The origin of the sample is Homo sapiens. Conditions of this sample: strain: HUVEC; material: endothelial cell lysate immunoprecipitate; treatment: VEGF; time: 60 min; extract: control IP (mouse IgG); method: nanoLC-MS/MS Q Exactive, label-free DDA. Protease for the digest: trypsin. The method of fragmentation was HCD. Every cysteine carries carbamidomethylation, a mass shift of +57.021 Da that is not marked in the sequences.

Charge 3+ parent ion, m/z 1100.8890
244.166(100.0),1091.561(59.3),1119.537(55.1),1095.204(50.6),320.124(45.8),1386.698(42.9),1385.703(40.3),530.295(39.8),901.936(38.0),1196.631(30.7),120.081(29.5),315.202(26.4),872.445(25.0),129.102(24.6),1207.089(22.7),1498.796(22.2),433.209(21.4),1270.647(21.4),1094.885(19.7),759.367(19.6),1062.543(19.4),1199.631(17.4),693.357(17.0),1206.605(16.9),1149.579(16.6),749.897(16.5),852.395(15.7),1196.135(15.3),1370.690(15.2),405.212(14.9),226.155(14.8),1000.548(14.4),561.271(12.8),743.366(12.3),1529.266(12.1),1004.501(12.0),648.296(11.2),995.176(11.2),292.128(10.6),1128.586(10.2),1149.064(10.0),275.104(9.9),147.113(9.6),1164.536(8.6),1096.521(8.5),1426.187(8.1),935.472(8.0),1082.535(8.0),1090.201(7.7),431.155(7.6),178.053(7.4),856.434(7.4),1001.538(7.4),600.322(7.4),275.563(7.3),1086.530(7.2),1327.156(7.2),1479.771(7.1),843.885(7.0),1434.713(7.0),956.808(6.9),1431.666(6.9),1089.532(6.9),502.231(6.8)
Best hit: SRTSVQTEDDQLIAGQSARAIMAQLPQEEK 60%; else WGSDRLAGAGGGGAAVTVAFTNARDCFLHLPR 10%
Measured neutral mass: 3299.645 Da
Assigned peaks (top candidate):
- 1095.20: precursor-NH3^3+
- 1385.70: y25^2+
- 129.10: y1-H2O
- 1207.09: b23-NH3^2+
- 1270.65: b24-H2O^2+
- 1094.89: precursor-H2O^3+
- 1206.61: y22^2+
- 743.37: b7-NH3
- 1529.27: y28^2+
- 147.11: y1
- 1327.16: b25-H2O^2+